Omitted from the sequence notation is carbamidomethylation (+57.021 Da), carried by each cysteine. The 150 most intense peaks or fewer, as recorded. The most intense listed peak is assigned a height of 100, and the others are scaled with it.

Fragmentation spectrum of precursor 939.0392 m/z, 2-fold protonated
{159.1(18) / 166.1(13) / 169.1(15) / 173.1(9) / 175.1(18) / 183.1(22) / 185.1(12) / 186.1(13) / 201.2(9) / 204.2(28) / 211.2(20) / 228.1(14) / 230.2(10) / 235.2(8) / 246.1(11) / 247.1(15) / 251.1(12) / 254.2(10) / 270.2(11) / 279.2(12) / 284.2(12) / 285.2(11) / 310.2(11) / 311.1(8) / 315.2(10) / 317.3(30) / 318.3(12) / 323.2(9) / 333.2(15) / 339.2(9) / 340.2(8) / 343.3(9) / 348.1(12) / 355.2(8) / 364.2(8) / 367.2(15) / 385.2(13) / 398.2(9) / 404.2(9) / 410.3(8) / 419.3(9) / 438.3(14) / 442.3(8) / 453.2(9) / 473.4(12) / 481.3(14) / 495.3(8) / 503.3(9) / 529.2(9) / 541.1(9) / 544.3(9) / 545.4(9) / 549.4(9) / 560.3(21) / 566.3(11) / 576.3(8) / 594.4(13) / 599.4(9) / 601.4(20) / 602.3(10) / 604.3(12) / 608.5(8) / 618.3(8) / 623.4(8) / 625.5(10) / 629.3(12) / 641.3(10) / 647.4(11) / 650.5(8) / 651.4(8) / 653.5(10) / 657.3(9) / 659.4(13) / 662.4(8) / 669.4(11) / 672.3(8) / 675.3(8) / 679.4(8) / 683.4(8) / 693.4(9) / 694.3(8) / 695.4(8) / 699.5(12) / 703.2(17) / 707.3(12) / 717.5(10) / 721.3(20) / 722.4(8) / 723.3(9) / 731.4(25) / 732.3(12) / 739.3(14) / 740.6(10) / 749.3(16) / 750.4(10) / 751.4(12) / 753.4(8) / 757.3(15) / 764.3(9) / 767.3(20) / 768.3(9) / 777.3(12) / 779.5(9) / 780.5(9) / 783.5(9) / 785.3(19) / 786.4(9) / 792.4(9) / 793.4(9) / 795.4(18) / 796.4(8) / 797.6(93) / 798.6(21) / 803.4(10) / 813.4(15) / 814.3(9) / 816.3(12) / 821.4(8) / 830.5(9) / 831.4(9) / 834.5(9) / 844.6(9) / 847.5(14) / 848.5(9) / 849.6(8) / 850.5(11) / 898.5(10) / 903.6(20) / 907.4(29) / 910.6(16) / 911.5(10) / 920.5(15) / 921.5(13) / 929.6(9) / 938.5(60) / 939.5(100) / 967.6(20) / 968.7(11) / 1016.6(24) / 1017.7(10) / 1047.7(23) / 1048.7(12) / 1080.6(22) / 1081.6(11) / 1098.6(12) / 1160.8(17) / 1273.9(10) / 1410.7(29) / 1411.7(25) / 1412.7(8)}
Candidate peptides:
* VM(ox)ATGQLLHIPVGAGVLGK, near certain
Theoretical neutral mass: 1876.0604 Da
Cleavages seen: 12 of 18
Assigned peaks: 797.6 (y9); 317.3 (y3); 204.2 (y2); 1047.7 (y11); 1080.6 (b10); 798.6 (y9 13C); 601.4 (y7); 1160.8 (y12); 910.6 (y10); 813.4 (b8-NH3); 247.1 (b2); 186.1 (y2-H2O); 473.4 (y5); 1048.7 (y11 13C); 699.5 (b7-H2O); 604.3 (b6); 1081.6 (b10 13C); 717.5 (b7); 1273.9 (y13); 911.5 (y10 13C); 602.3 (y7 13C); 814.3 (b8-NH3 13C); 419.3 (b4); 830.5 (b8); 544.3 (y6); 576.3 (a6)

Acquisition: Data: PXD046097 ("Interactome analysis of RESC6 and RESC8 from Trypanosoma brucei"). The material is from Trypanosoma brucei. Sample details: strain: procyclic form 29-13; material: mitochondrial extract; extract: streptavidin pulldown of biotinylated proteins; genotype: RESC6-TurboID, RESC14 RNAi. Protease used: trypsin. Mass spectrometer: Orbitrap Fusion Lumos. Fragmentation method: HCD. Fragment masses are of low resolution, good to about 0.5 m/z.